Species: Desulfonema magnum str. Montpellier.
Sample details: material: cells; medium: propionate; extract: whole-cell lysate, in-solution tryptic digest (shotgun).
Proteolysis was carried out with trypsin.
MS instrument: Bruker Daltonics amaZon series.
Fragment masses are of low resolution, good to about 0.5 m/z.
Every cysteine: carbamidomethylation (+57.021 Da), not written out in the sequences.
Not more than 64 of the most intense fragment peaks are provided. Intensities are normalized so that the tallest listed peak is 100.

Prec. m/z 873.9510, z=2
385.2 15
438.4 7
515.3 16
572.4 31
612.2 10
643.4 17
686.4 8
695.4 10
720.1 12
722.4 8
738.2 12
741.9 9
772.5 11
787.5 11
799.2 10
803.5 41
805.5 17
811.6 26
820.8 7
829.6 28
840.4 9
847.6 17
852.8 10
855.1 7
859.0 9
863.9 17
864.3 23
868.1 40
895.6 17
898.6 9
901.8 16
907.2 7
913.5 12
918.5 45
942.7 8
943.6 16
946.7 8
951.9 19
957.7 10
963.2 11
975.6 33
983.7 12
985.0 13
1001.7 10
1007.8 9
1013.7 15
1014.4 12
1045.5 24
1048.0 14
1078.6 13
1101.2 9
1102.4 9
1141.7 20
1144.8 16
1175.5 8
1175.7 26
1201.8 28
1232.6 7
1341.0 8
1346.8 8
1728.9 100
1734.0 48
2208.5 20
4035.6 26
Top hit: LYEVTQALGEAGINLR
Chance of being right: 99%
Modifications: none | Elemental formula: C77H127N21O25 | Monoisotopic mass: 1745.9312 Da | Precursor mass error: -25.0 ppm | Intensity explained: 27% | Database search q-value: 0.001 | Protein match: ACT domain-containing protein (dnm_025920, A0A975BJN9) | Location: 18-33 | Neutral mass: 1745.887 Da | Order taken from the database: L1-T5, I13-R16
Marked peaks:
* 385.2 = y3-NH3+
* 515.3 = y4+
* 572.4 = y5+
* 643.4 = y6+
* 772.5 = y7+
* 787.5 = b7-H2O+
* 805.5 = b7+
* 829.6 = y8+
* 918.5 = b8+
* 942.7 = y9+
* 975.6 = b9+
* 1013.7 = y10+
* 1141.7 = y11+
* 1175.7 = b11+
* 1232.6 = b12+